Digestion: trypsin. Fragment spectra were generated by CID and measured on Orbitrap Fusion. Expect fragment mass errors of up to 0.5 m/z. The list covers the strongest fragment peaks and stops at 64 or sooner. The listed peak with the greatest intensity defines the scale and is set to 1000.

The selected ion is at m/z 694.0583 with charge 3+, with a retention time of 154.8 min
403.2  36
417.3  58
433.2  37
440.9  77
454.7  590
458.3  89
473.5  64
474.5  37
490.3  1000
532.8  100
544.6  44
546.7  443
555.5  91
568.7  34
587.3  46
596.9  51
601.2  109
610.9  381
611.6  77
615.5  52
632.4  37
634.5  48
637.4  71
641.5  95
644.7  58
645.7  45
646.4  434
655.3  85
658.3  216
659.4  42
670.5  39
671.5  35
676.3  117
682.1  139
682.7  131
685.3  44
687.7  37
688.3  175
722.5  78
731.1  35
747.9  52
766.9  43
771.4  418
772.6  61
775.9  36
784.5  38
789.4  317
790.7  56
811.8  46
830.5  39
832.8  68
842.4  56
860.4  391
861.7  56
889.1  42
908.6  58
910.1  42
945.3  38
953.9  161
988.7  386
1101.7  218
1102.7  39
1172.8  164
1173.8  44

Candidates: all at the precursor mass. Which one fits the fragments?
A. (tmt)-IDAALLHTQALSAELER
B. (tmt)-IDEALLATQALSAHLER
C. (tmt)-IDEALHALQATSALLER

C.

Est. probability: 99%
Explained peaks: y3+ at 417.3; y5+ at 601.2; y7+ at 789.4; y8+ at 860.4; y9+ at 988.7; y10+ at 1101.7; y11+ at 1172.8; y12++ at 655.3; b2+ at 458.3; b3+ at 587.3; b4+ at 658.3; b5+ at 771.4; b6+ at 908.6; b6++ at 454.7; b7++ at 490.3; b8++ at 546.7; b9++ at 610.9; b10++ at 646.4; b13++ at 775.9; b15++ at 889.1; b16++ at 953.9; b4+ isotope at 659.4; b5+ isotope at 772.6; y10+ isotope at 1102.7; y11+ isotope at 1173.8